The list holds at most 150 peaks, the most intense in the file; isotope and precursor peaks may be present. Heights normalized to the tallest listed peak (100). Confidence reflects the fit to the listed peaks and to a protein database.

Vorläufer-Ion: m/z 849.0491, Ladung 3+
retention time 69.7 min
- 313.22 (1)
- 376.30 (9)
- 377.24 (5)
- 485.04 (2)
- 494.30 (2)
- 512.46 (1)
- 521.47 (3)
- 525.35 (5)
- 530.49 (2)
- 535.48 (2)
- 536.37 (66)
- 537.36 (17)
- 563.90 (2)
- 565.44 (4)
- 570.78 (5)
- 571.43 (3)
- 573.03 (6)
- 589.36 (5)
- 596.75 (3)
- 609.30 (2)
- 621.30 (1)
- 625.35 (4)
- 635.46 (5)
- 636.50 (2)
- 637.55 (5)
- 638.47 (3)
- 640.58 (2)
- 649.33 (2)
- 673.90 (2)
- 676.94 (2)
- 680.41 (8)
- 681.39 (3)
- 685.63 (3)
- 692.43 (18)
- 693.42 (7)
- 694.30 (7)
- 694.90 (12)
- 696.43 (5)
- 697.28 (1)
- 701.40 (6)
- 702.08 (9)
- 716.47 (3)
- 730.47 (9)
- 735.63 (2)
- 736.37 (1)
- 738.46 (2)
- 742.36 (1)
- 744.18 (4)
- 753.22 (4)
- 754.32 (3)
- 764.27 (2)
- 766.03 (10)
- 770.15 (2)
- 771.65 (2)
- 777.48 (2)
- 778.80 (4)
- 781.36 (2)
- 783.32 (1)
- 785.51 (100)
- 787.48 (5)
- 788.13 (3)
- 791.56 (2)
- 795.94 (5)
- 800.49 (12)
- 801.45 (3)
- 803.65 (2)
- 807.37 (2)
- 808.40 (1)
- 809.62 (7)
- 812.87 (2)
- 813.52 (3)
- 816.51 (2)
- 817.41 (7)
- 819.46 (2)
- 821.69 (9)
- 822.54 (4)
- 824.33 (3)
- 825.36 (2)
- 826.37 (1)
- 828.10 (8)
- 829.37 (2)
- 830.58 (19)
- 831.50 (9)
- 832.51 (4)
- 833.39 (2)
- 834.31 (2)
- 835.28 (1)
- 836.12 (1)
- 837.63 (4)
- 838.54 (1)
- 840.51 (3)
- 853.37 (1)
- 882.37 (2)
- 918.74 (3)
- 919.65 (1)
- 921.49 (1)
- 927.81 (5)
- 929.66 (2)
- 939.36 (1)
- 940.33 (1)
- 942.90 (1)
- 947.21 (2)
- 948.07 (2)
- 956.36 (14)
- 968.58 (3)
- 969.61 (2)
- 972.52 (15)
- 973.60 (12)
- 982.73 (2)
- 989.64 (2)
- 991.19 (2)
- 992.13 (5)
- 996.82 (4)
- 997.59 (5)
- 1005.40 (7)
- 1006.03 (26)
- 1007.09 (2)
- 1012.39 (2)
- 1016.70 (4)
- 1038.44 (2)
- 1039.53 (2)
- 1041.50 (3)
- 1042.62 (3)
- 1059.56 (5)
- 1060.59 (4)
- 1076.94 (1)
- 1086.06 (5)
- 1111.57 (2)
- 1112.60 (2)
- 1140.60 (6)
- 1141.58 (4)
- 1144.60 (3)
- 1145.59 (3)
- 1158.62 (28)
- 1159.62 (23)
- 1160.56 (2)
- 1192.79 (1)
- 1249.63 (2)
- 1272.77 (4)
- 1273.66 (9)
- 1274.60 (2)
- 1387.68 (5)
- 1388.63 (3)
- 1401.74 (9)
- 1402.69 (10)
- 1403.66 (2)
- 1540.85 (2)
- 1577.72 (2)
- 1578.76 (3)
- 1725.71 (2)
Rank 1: (+229.16)-TYADYESVNEC(+57.02)M(+31.99)EGVC(+57.02)K(+229.16)
Reliability: probable
Other candidates: none in contention
Formula: C100[13C]8H167N23[15N]2O39S3; Monoisotopic mass: 2544.1224 Da; Precursor error: +1.2 ppm; Explained intensity: 35%; Bonds covered: 13 of 16; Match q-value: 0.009; Taxon: Homo sapiens; Measured neutral mass: 2544.125 Da; Order taken from the database: T1-Y2, Y5-E6, C11-M12
Ions assigned: y2 at 536.37 | b8 at 1158.62 | b8 isotope at 1159.62 | y4 at 692.43 | b6 at 972.52 | b14++ at 956.36 | y5 at 821.69 | y1 at 376.30 | b10 at 1401.74 | y8 at 1273.66 | b4 at 680.41 | y4 isotope at 693.42 | b8-H2O at 1140.60 | b10++ at 701.40 | y11++ at 787.48 | y3 at 635.46 | b7 at 1059.56 | y9 at 1387.68 | y5 isotope at 822.54 | b9 at 1272.77 | b8-H2O isotope at 1141.58 | b3 at 565.44 | b7 isotope at 1060.59 | y7 at 1144.60 | b4 isotope at 681.39 | y9 isotope at 1388.63 | y7 isotope at 1145.59 | b7-H2O at 1041.50 | y3 isotope at 636.50 | b2 at 494.30 | y8 isotope at 1274.60

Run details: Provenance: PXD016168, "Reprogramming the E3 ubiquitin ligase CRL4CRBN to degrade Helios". The biological material was derived from Homo sapiens. Sample details: run type: fraction series; strain: Jurkat; material: cells; health: T-cell acute lymphoblastic leukemia cell line; time: 4 hours; tmt channels: vehicle (DMSO) x3, ALV1 1 µM, ALV2 1 µM; fraction: 12. The peptides come from proteins digested with trypsin. The fragmentation method was CID, and the measurements were made on Orbitrap Fusion Lumos. Fragment m/z values are accurate only to about 0.5.